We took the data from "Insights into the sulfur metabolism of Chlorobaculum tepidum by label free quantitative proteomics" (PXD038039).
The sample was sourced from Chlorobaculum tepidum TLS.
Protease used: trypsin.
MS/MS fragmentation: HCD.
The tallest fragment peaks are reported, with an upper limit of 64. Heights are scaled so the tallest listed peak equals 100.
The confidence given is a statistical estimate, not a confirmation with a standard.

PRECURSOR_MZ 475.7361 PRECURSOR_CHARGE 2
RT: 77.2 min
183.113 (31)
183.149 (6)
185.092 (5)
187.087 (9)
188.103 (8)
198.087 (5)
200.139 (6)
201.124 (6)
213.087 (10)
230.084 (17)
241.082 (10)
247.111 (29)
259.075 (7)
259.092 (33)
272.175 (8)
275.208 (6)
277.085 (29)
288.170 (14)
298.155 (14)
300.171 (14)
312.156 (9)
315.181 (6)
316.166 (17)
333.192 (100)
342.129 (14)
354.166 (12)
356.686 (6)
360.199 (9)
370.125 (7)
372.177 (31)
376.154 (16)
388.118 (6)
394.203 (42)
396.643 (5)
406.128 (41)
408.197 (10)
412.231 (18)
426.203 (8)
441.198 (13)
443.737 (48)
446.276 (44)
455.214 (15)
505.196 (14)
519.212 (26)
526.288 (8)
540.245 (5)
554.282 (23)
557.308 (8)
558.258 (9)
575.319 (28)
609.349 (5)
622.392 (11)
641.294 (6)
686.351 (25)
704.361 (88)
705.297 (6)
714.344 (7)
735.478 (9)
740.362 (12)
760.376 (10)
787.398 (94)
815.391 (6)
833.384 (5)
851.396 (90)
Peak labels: 333.192 y2 +WK, 446.276 y3 +L, 575.319 y4 +E, 704.361 y5 +E, 851.396 y6 +M[+15.9949], 426.203 y6^2, 247.111 b2 +VM[+15.9949], 376.154 b3 +E, 505.196 b4 +E, 315.181 y2-H2O, 316.166 y2-NH3, 557.308 y4-H2O, 686.351 y5-H2O, 787.398 y6-CH4SO, 833.384 y6-H2O, 394.203 y6-CH4SO^2, 183.113 b2-CH4SO, 312.156 b3-CH4SO, 441.198 b4-CH4SO, 554.282 b5-CH4SO, 740.362 b6-CH4SO, 443.737 p-CH4SO^2, 354.166 internal EEL-H2O, 372.177 internal EEL, 388.118 internal M[+15.9949]EE-H2O, 406.128 internal M[+15.9949]EE, 519.212 internal M[+15.9949]EEL, 558.258 internal EELW
Best match: VM[+15.9949]EELWK
Reliability: 99%
Molecular formula: C43H67N9O13S
Theoretical neutral mass: 949.4579 Da
Mass error: -0.3 ppm
Bonds covered: 5 of 6
Protein: UDP-glucose 6-dehydrogenase (CT1177, Q8KD77)
Protein's organism: Chlorobaculum tepidum
Measured neutral mass: 949.458 Da
Order taken from the database: W6-K7